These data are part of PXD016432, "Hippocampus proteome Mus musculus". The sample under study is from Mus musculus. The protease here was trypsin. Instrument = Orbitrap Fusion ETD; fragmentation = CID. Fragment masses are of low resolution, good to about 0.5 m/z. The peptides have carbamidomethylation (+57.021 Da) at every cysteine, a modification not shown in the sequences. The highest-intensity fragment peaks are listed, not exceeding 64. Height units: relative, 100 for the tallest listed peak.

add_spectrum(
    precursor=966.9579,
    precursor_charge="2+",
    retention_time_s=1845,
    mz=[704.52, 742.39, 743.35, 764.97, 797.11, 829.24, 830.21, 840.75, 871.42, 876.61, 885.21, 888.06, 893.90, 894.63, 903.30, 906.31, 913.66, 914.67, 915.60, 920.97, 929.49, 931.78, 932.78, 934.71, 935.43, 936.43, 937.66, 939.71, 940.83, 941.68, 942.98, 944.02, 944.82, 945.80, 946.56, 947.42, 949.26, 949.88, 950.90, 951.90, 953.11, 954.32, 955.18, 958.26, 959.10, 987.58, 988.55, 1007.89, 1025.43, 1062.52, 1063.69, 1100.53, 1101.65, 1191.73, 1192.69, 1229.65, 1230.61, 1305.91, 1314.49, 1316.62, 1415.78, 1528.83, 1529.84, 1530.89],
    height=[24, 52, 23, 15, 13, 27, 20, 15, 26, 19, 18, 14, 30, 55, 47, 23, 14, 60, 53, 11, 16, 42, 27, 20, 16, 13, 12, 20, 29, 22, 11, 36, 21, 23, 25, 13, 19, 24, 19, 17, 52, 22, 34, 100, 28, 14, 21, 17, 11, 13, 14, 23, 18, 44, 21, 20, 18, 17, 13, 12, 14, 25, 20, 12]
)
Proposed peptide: FHRDADETKEWIEEK, probability 0.99
Modifications: none
Molecular formula: C85H125N23O29
Monoisotopic mass: 1931.9014 Da
Error: -0.1 ppm
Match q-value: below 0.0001
Source protein: Spectrin alpha chain, non-erythrocytic 1 (Sptan1, P16546)
Protein's organism: Mus musculus
Neutral mass: 1931.901 Da
Residues the ladder does not order: F1-D6, T8-K9, E13-K15
Fragment assignments:
y5 704.52
b6 742.39
b6 13C 743.35
b7 871.42
y14++ or b14++ 893.90
parent-H2O++ 958.26
y8 1062.52
b9 1100.53
b9 13C 1101.65
y9 1191.73
y9 13C 1192.69
b10 1229.65
b10 13C 1230.61
b11 1415.78
b12 1528.83
b12 13C 1529.84